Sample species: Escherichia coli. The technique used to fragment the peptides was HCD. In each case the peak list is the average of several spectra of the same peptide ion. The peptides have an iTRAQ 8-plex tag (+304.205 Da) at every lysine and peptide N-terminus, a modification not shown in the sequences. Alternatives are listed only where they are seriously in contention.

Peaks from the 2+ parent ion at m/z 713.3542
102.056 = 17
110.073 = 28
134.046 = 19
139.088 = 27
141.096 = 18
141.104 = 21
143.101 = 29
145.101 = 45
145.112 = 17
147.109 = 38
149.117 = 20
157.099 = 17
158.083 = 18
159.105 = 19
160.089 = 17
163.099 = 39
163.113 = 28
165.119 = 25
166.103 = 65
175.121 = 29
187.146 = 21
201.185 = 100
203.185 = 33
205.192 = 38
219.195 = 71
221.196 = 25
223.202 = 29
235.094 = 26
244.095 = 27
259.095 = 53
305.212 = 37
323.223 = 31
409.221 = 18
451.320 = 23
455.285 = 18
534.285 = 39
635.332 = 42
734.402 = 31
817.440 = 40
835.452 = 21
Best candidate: GGDTVTLNETD
Confidence in the match: 99%
Runners-up: nothing close
Modifications: only the fixed ones; Calculated monoisotopic mass: 1424.6938 Da; Intensity explained: 22%; Backbone bonds with an ion: 6 of 10; From protein: Acid stress chaperone HdeB (hdeB, P0AET2)
Fragment matches:
102.056 = 17 imm E
110.073 = 28 ?
134.046 = 19 y1
139.088 = 27 ?
141.096 = 18 ?
141.104 = 21 ?
143.101 = 29 ?
145.101 = 45 ?
145.112 = 17 ?
147.109 = 38 ?
149.117 = 20 ?
157.099 = 17 ?
158.083 = 18 ?
159.105 = 19 ?
160.089 = 17 ?
163.099 = 39 ?
163.113 = 28 ?
165.119 = 25 ?
166.103 = 65 ?
175.121 = 29 ?
187.146 = 21 ?
201.185 = 100 ?
203.185 = 33 ?
205.192 = 38 ?
219.195 = 71 ?
221.196 = 25 ?
223.202 = 29 ?
235.094 = 26 y2
244.095 = 27 ?
259.095 = 53 ?
305.212 = 37 tag ion
323.223 = 31 ?
409.221 = 18 ?
451.320 = 23 ?
455.285 = 18 ?
534.285 = 39 b3
635.332 = 42 b4
734.402 = 31 b5
817.440 = 40 b6-H2O
835.452 = 21 b6